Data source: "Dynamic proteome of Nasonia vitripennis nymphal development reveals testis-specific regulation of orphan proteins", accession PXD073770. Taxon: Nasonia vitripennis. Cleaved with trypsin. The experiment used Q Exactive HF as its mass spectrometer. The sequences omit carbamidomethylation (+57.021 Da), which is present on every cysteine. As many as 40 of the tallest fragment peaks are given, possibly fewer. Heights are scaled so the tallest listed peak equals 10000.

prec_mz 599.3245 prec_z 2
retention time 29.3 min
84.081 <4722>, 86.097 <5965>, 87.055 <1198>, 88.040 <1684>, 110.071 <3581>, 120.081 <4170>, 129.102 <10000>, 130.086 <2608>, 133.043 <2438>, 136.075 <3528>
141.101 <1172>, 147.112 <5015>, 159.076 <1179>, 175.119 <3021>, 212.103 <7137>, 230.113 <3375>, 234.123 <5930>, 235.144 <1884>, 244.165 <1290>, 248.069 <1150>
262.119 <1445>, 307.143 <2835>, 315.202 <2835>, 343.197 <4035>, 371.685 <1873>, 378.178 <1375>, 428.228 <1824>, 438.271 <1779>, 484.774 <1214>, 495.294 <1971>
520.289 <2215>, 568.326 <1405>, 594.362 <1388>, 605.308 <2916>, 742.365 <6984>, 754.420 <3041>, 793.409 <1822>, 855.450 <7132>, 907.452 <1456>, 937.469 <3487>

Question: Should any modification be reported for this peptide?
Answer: No, none.

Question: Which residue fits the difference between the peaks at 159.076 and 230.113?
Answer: Subtraction gives 71.037, which matches the residue mass of alanine (A) (71.037).

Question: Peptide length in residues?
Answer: 11 residues in total.

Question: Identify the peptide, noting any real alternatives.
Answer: GTAIIHNLACK - near certain

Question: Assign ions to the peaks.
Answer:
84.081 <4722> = imm K-17, 86.097 <5965> = imm L/I, 87.055 <1198> = imm N, 88.040 <1684> = n/a, 110.071 <3581> = imm H, 120.081 <4170> = n/a, 129.102 <10000> = y1-18, 130.086 <2608> = y1-17, 133.043 <2438> = imm C(cam), 136.075 <3528> = n/a
141.101 <1172> = n/a, 147.112 <5015> = y1, 159.076 <1179> = b2, 175.119 <3021> = n/a, 212.103 <7137> = b3-18, 230.113 <3375> = b3, 234.123 <5930> = n/a, 235.144 <1884> = n/a, 244.165 <1290> = n/a, 248.069 <1150> = n/a
262.119 <1445> = n/a, 307.143 <2835> = y2, 315.202 <2835> = a4, 343.197 <4035> = b4, 371.685 <1873> = y6^2, 378.178 <1375> = y3, 428.228 <1824> = y7^2, 438.271 <1779> = b5-18, 484.774 <1214> = y8^2, 495.294 <1971> = n/a
520.289 <2215> = y9^2, 568.326 <1405> = n/a, 594.362 <1388> = n/a, 605.308 <2916> = y5, 742.365 <6984> = y6, 754.420 <3041> = n/a, 793.409 <1822> = n/a, 855.450 <7132> = y7, 907.452 <1456> = n/a, 937.469 <3487> = n/a

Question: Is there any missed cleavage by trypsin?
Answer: None.

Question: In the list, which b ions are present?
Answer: b2, b3 and b4.

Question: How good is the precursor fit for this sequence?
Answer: m/z (calc) = 599.3241; error = +0.7 ppm.

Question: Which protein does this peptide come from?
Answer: PPPDE domain-containing protein (A0A7M7M7G4), residues 471 to 481 (other genes whose proteins hold it: 5).